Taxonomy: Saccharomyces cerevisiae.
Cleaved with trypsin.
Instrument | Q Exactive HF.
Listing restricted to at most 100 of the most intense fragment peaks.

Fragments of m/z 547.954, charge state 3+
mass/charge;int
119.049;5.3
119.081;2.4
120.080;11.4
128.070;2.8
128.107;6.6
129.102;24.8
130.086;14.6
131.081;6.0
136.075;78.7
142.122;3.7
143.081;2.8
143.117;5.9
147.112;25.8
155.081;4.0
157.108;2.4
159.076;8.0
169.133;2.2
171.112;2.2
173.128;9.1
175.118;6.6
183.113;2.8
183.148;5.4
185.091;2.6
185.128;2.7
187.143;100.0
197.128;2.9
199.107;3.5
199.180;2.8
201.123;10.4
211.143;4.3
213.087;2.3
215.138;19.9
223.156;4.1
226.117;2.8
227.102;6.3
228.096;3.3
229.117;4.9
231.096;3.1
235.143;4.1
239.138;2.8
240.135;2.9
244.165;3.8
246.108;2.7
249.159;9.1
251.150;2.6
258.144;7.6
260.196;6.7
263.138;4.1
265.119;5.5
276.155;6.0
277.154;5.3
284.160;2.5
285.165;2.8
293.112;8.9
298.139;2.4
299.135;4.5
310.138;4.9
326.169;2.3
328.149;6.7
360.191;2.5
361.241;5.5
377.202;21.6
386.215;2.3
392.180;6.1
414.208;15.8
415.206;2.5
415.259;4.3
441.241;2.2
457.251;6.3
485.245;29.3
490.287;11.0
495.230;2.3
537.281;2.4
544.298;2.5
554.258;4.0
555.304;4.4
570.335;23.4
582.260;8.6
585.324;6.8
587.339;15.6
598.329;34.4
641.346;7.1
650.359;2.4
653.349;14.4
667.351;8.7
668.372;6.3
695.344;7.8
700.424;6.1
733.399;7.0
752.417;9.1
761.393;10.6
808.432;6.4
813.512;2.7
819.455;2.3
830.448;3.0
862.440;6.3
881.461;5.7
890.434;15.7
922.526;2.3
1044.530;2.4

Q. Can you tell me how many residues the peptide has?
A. 13 amino acid residues.

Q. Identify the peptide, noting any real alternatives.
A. RQEAIYEVYITEK - secure

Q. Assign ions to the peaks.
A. 136.075: imm(Y), 598.329: b5, 485.245: b4, 147.112: y1, 129.102: y1-H2O, 570.335: a5, 377.202: y3, 414.208: b3, 890.434: b7, 130.086: y1-NH3, 653.349: y5, 490.287: y4, 761.393: b6, 752.417: y6, 258.144: y2-H2O, 733.399: a6, 457.251: a4, 862.440: a7, 392.180: internal YEV, 276.155: y2, 881.461: y7, 285.165: b2, 1044.530: y8, 386.215: a3